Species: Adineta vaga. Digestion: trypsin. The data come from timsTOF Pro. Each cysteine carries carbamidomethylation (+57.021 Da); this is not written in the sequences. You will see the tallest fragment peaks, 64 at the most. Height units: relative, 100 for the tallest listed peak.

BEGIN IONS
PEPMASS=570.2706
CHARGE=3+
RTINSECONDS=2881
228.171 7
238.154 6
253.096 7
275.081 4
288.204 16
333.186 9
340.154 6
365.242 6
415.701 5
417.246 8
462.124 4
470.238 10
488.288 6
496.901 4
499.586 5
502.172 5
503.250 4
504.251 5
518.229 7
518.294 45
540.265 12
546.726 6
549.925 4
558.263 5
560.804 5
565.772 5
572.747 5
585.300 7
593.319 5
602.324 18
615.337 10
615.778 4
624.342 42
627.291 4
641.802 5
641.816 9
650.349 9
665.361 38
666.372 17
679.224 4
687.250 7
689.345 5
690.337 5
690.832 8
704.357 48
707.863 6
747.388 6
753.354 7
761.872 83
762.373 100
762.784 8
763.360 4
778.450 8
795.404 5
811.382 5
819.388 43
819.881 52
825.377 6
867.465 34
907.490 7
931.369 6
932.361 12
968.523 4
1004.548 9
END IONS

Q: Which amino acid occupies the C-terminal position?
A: Arginine (R)

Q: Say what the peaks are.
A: {"288.20": "y2 +LR", "417.25": "y3 +E", "518.29": "y4 +T", "665.36": "y5 +F", "333.19": "y5++", "778.45": "y6 +I", "907.49": "y7 +E", "1004.55": "y8 +P", "624.34": "y10++ +SR", "704.36": "y11++ +C", "761.87": "y12++ +D", "819.39": "y13++ +D", "462.12": "b4", "931.37": "b8", "615.34": "y10-H2O++", "753.35": "y12-NH3++", "687.25": "b6-H2O", "470.24": "internal SRPE", "762.37": "y12++ isotope"}

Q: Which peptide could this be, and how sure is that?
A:
1. ADDCSRPEIFTELR (prob. 0.99)

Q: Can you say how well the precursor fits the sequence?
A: Error +0.8 ppm vs. calculated m/z 570.2702.

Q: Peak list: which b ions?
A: b4 and b8.

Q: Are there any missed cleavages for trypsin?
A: None.